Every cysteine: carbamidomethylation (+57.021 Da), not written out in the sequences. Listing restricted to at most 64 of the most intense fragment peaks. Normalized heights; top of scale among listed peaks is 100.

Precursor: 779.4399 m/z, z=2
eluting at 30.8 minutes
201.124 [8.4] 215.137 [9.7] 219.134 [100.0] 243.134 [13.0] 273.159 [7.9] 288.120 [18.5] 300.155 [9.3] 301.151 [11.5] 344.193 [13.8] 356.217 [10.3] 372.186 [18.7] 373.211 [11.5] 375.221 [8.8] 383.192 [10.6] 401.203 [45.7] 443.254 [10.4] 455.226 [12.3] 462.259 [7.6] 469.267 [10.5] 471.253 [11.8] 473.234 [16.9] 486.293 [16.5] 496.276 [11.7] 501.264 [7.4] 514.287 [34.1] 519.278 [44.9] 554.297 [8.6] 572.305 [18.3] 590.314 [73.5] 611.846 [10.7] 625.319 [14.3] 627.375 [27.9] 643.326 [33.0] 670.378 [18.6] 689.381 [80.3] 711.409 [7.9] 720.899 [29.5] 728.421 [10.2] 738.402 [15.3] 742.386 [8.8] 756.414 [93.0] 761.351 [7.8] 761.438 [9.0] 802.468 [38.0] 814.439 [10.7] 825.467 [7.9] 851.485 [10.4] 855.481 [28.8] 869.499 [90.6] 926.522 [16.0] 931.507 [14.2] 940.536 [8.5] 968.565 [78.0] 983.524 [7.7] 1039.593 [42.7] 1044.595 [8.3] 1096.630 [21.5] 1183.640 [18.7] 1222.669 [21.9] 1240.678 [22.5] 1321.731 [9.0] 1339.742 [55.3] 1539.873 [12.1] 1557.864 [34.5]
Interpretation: ITGEILEIVAGSGVTV
Match probability: 99%
Error: -0.6 ppm; Explained intensity: 76%; Bonds covered: 12 of 15; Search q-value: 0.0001; Precursor neutral mass: 1556.865 Da
Peaks accounted for: y2-18 at 201.12, b2 at 215.14, y2 at 219.13, EI internal at 243.13, TGE internal at 288.12, GEI internal at 300.16, GSGV internal at 301.15, EIL internal at 356.22, a4 at 373.21, y4 at 375.22, b4-18 at 383.19, b4 at 401.20, y5 at 462.26, a5 at 486.29, b5-18 at 496.28, y6-18 at 501.26, b5 at 514.29, y6 at 519.28, y7-18 at 572.31, y7 at 590.31, b6 at 627.38, y8 at 689.38, a7 at 728.42, b7-18 at 738.40, b7 at 756.41, y9 at 802.47, b8-18 at 851.49, b8 at 869.50, y10 at 931.51, b9 at 968.57, b10 at 1039.59, y11 at 1044.60, b11 at 1096.63, b13-18 at 1222.67, b13 at 1240.68, b14-18 at 1321.73, b14 at 1339.74, precursor at 1557.86

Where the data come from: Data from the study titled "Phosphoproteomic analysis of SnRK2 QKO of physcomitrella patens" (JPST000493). The sample: organism: Physcomitrella patens. Protease: trypsin. Mass spectrometer: TripleTOF 5600.